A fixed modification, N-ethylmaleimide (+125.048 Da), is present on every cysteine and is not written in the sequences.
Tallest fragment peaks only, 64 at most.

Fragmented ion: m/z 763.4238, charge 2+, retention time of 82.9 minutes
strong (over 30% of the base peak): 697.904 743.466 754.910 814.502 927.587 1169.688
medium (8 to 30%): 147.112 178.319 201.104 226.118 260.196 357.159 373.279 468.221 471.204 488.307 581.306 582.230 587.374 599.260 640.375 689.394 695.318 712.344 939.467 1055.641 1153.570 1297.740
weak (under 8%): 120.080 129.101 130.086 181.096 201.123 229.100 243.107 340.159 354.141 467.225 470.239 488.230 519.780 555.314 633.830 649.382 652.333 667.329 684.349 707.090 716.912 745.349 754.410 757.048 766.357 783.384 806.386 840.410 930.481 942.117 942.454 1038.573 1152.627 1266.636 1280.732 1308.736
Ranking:
1) MPQNQIAGVVDLLK (confidence 0.99)
Error: -0.2 ppm | Share of listed intensity explained: 84% | Measured neutral mass: 1524.833 Da | Stretches of unproven order: none
Ions assigned: 147.112 y1, 260.196 y2, 373.279 y3, 488.307 y4, 587.374 y5, 743.466 y7, 814.502 y8, 927.587 y9, 1055.641 y10, 1169.688 y11, 1297.740 y12, 649.382 y12^2, 697.904 y13^2, 229.100 b2, 357.159 b3, 471.204 b4, 599.260 b5, 712.344 b6, 783.384 b7, 840.410 b8, 939.467 b9, 1153.570 b11, 1266.636 b12, 129.101 y1-H2O, 130.086 y1-NH3, 1280.732 y12-NH3, 640.375 y12-H2O^2, 689.394 y13-NH3^2, 582.230 b5-NH3, 695.318 b6-NH3, 766.357 b7-NH3, 201.104 a2, 684.349 a6, 754.410 parent-H2O^2, 754.910 parent-NH3^2, 226.118 int PQ, 243.107 int QN, 340.159 int PQN, 468.221 int PQNQ, 581.306 int PQNQI

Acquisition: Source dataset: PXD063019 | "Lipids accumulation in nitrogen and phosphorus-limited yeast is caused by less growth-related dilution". The study covers Yarrowia lipolytica and Rhodotorula toruloides. Experimental condition: strain: IFO0880; material: cells; method: label-free data-dependent acquisition, Orbitrap Fusion Lumos. Protease used: trypsin. Fragmentation | HCD.